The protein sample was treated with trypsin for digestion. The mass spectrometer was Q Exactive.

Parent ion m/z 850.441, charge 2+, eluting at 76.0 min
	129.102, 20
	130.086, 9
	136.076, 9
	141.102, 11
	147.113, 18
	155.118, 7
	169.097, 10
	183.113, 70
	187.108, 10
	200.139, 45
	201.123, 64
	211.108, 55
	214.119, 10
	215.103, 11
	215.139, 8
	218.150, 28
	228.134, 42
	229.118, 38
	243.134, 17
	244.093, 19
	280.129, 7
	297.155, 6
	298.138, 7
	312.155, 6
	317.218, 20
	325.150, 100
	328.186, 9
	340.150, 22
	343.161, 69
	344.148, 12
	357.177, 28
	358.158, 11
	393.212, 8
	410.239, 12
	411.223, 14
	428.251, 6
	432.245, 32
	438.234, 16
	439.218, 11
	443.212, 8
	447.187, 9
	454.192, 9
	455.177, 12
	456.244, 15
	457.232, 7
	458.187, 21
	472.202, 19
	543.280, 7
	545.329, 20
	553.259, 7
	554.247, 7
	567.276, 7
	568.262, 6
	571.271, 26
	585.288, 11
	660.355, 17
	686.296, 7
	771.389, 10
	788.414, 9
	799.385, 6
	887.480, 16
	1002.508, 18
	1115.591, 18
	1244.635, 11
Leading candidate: EVNLELDVQDIDVAK
Assignment confidence: 99%
PTMs: none | Formula: C73H122N18O28 | Explained intensity: 79% | Cleavages seen: 13 of 14 | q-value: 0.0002 | Precursor neutral mass: 1698.867 Da
Marked peaks: 129.10 (y1-H2O), 130.09 (y1-NH3), 147.11 (y1), 187.11 (int. DV-CO), 200.14 (y2-H2O), 201.12 (a2), 211.11 (b2-H2O), 214.12 (int. VN), 215.10 (int. DV), 215.14 (int. LE-CO), 218.15 (y2), 228.13 (int. NL), 229.12 (b2), 243.13 (int. LE), 244.09 (int. QD), 317.22 (y3), 325.15 (b3-H2O), 328.19 (int. LDV), 340.15 (int. ELD-H2O), 343.16 (b3), 344.15 (int. DID), 357.18 (int. NLE), 358.16 (int. ELD), 428.25 (a4), 432.25 (y4), 438.23 (b4-H2O), 439.22 (b4-NH3), 443.21 (int. DIDV), 456.24 (b4), 457.23 (int. ELDV), 458.19 (int. DVQD), 472.20 (int. QDID), 545.33 (y5), 567.28 (b5-H2O), 568.26 (b5-NH3), 585.29 (b5), 660.36 (y6), 771.39 (y7-NH3), 788.41 (y7), 887.48 (y8), 1002.51 (y9), 1115.59 (y10), 1244.64 (y11)